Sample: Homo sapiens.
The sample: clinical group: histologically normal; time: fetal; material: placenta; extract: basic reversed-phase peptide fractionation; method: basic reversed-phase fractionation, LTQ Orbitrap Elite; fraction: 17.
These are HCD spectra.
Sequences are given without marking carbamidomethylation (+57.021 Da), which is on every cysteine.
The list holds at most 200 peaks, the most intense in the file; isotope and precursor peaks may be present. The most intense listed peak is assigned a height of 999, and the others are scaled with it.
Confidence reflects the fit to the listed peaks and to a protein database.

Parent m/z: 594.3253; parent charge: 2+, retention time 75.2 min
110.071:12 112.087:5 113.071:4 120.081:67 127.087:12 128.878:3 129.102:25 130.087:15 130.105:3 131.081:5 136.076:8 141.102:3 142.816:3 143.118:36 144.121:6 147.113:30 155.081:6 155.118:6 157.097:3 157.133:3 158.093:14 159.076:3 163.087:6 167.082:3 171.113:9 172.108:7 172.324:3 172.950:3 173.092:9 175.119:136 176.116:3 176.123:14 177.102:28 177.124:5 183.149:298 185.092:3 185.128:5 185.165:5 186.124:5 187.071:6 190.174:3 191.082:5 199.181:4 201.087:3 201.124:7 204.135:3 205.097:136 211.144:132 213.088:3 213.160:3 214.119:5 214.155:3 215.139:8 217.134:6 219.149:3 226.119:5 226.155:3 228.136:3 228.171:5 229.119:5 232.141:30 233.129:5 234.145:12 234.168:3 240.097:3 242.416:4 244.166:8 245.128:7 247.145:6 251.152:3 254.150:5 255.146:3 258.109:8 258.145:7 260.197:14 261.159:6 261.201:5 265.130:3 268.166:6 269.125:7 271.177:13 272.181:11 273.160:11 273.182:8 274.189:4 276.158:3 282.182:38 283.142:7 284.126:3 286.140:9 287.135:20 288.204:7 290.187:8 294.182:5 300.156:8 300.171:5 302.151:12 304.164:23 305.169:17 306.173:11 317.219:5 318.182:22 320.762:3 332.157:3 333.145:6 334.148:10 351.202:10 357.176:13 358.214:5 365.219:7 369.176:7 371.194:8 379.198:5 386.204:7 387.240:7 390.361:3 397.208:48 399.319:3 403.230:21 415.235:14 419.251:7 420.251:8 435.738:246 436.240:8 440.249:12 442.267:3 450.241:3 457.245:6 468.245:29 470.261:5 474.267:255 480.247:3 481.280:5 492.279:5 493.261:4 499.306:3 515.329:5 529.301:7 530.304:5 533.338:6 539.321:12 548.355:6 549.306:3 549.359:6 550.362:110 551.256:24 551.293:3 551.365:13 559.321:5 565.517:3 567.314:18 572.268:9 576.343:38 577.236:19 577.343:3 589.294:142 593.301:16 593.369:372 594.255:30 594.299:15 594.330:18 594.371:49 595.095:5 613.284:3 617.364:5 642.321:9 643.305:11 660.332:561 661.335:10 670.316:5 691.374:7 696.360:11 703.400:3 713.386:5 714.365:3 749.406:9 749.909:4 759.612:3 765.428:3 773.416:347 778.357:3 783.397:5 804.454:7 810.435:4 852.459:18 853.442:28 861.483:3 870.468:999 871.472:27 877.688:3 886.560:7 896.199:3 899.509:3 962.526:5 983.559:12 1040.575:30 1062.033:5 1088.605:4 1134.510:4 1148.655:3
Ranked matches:
* FGIPLADAVER: 0.99
Molecular formula: C54H86N14O16
Calculated mass: 1186.6346 Da
Matched intensity: 72%
Source protein: RalA-binding protein 1 (RALBP1, Q15311)
Residues: 190-200
Taxon: Homo sapiens
Measured neutral mass: 1186.636 Da
Stretches of unproven order: none
What each peak is:
* 112.087 = Imm-R-NH3
* 120.081 = Imm-F
* 143.118 = internal GI-CO
* 144.121 = internal GI-CO iso1
* 157.133 = internal LA-CO
* 158.093 = y1-NH3+
* 159.076 = internal AD-CO
* 171.113 = internal GI
* 175.119 = y1+
* 176.123 = y1+ iso1
* 177.102 = a2+
* 177.124 = y1+ iso2
* 183.149 = internal IP-CO
* 185.128 = internal LA
* 187.071 = internal AD
* 201.124 = internal VE-CO
* 205.097 = b2+
* 211.144 = internal IP
* 229.119 = internal VE
* 258.109 = internal ADA
* 268.166 = internal GIP
* 282.182 = internal PLA
* 286.140 = internal DAV
* 287.135 = y2-NH3+
* 290.187 = a3+
* 300.156 = internal LAD
* 300.171 = b3-H2O+
* 304.164 = y2+
* 318.182 = b3+
* 357.176 = internal ADAV
* 371.194 = internal LADA
* 386.204 = y3-NH3+
* 387.240 = a4+
* 397.208 = internal PLAD
* 403.230 = y3+
* 415.235 = b4+
* 435.738 = y8++
* 436.240 = y8++ iso1
* 457.245 = y4-NH3+
* 468.245 = internal PLADA
* 474.267 = y4+
* 492.279 = y9++
* 567.314 = internal PLADAV
* 572.268 = y5-NH3+
* 589.294 = y5+
* 642.321 = y6-H2O+
* 643.305 = y6-NH3+
* 660.332 = y6+
* 661.335 = y6+ iso1
* 773.416 = y7+
* 852.459 = y8-H2O+
* 853.442 = y8-NH3+
* 870.468 = y8+
* 871.472 = y8+ iso1
* 983.559 = y9+
* 1040.575 = y10+